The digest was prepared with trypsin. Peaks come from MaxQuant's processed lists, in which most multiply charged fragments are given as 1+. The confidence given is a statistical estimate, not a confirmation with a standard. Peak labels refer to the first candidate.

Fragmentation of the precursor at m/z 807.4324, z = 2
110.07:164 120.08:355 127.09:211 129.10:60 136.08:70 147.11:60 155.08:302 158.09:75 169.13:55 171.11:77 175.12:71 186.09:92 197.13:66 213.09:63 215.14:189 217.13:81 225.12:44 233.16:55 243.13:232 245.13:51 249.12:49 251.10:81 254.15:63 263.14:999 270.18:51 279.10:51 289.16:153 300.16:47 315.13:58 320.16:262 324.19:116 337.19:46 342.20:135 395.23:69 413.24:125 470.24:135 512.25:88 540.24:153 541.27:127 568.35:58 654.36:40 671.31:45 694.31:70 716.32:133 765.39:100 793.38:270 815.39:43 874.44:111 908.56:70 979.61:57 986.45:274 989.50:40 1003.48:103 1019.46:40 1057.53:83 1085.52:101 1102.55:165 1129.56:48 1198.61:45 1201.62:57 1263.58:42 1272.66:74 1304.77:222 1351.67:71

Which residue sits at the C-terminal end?
Lysine (K)

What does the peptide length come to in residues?
It has 15 residues.

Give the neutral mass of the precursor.
First m/z − 1.00728, then × 2: 1612.850 Da.

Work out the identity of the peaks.
147.11 = y1, 470.24 = y4, 541.27 = y5, 654.36 = y6, 874.44 = y8, 1003.48 = y9, 1102.55 = y10, 1201.62 = y11, 1272.66 = y12, 243.13 = b2, 342.20 = b3, 413.24 = b4, 129.10 = y1-H2O, 986.45 = y9-NH3, 1085.52 = y10-NH3, 225.12 = b2-H2O, 324.19 = b3-H2O, 395.23 = b4-H2O, 215.14 = a2, 270.18 = int. VAV, 110.07 = immonium H, 136.08 = immonium Y

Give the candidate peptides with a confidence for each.
ELVAVVEGYLAHEGK, firm

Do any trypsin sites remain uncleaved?
Missed sites: 0.